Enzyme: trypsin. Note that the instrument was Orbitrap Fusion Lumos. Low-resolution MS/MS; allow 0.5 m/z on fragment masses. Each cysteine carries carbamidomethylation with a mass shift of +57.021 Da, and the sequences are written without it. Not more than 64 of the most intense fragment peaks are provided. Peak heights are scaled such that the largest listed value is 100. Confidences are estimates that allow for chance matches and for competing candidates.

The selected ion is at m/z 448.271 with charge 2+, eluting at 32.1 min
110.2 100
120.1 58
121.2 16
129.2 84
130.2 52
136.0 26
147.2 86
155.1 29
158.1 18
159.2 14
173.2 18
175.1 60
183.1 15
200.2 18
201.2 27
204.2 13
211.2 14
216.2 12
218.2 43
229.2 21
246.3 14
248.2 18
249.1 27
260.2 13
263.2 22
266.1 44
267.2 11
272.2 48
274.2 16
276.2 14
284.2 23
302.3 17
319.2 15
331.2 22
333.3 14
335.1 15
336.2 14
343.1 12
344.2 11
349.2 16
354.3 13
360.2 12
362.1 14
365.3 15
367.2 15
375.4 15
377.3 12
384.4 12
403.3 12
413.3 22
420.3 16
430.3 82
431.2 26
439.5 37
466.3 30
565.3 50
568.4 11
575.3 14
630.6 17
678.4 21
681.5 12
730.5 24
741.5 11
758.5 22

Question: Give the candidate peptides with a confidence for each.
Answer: HQTVVLAK 99%

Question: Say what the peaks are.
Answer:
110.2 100 ?
120.1 58 ?
121.2 16 ?
129.2 84 y1-H2O
130.2 52 ?
136.0 26 ?
147.2 86 y1
155.1 29 ?
158.1 18 ?
159.2 14 ?
173.2 18 ?
175.1 60 ?
183.1 15 ?
200.2 18 y2-H2O
201.2 27 y2-NH3
204.2 13 ?
211.2 14 ?
216.2 12 ?
218.2 43 y2
229.2 21 ?
246.3 14 ?
248.2 18 b2-H2O
249.1 27 b2-NH3
260.2 13 ?
263.2 22 ?
266.1 44 b2
267.2 11 ?
272.2 48 ?
274.2 16 ?
276.2 14 ?
284.2 23 ?
302.3 17 ?
319.2 15 ?
331.2 22 y3
333.3 14 ?
335.1 15 ?
336.2 14 ?
343.1 12 ?
344.2 11 ?
349.2 16 b3-H2O
354.3 13 ?
360.2 12 ?
362.1 14 ?
365.3 15 ?
367.2 15 b3
375.4 15 ?
377.3 12 ?
384.4 12 ?
403.3 12 ?
413.3 22 y4-NH3
420.3 16 ?
430.3 82 y4
431.2 26 y4+i
439.5 37 p-H2O^2
466.3 30 b4
565.3 50 b5
568.4 11 ?
575.3 14 ?
630.6 17 y6
678.4 21 b6
681.5 12 ?
730.5 24 ?
741.5 11 y7-NH3
758.5 22 y7